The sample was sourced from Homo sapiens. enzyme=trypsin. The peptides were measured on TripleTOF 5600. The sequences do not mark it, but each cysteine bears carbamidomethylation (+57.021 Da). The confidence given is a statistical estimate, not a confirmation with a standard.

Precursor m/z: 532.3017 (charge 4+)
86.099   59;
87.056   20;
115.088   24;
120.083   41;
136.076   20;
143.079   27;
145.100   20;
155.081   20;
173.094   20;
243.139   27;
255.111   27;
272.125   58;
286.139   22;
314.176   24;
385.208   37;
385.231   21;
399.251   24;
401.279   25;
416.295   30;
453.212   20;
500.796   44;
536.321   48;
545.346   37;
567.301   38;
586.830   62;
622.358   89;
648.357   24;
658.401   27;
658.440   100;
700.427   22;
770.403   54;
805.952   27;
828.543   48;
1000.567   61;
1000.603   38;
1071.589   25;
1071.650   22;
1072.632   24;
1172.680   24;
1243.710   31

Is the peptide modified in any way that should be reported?
No reportable modification.

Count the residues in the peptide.
21 residues long.

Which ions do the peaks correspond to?
86.099 immonium L/I | 87.056 immonium N | 115.088 a2 | 143.079 b2 | 155.081 int AT-H2O | 173.094 int AT | 272.125 b3 | 286.139 int DGL | 385.208 b4 | 416.295 y3 | 500.796 y9^2 | 536.321 y10^2 | 545.346 y4 | 586.830 y11^2 | 622.358 y12^2 | 770.403 b8 | 805.952 y16-H2O^2 | 828.543 y7 | 1000.567 y9 | 1172.680 y11 | 1243.710 y12

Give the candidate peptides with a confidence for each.
1. AAELIANSLATAGDGLIELRK - near certain, 99%

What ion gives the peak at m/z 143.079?
Assignment for m/z 143.079: b2, i.e. the first 2 residues (AA), charge 1+.